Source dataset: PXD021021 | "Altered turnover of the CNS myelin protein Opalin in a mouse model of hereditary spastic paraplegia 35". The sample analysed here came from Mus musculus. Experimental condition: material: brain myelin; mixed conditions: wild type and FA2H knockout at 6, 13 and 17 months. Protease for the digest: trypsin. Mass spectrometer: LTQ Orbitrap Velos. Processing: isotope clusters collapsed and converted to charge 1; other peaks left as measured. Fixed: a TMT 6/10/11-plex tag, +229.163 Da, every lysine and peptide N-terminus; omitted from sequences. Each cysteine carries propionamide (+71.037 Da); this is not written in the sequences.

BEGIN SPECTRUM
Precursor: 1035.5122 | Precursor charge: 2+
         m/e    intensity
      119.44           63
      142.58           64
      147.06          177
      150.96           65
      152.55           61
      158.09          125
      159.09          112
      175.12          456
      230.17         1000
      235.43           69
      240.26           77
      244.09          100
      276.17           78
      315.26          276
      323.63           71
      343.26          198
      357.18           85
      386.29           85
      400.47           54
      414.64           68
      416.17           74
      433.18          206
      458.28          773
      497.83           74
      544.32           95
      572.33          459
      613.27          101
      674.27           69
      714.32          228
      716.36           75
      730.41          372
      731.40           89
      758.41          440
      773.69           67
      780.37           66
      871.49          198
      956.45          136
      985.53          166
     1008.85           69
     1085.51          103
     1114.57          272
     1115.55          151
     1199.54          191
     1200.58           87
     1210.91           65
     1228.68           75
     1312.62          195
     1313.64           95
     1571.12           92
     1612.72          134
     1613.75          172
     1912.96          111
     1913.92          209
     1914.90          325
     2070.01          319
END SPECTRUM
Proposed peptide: LDNWLNELETYCTR
Estimated probability: 99%
Mods: only the fixed ones | Chemical formula: C88[13C]4H141N22[15N]O29S | Precursor error: +0.4 ppm | Share of listed intensity explained: 71% | Bonds covered: 11 of 13 | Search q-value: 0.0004 | Organism: Mus musculus
Ions assigned:
175.12	y1
276.17	y2
613.27	y4
714.32	y5
956.45	y7
1085.51	y8
1199.54	y9
1312.62	y10
1612.72	y12
343.26	b1
458.28	b2
572.33	b3
758.41	b4
871.49	b5
985.53	b6
1114.57	b7
158.09	y1-NH3
433.18	y3-NH3
315.26	a1
544.32	a3
730.41	a4
2070.01	p
244.09	NE internal
357.18	LNE internal
159.09	imm W
230.17	whole tag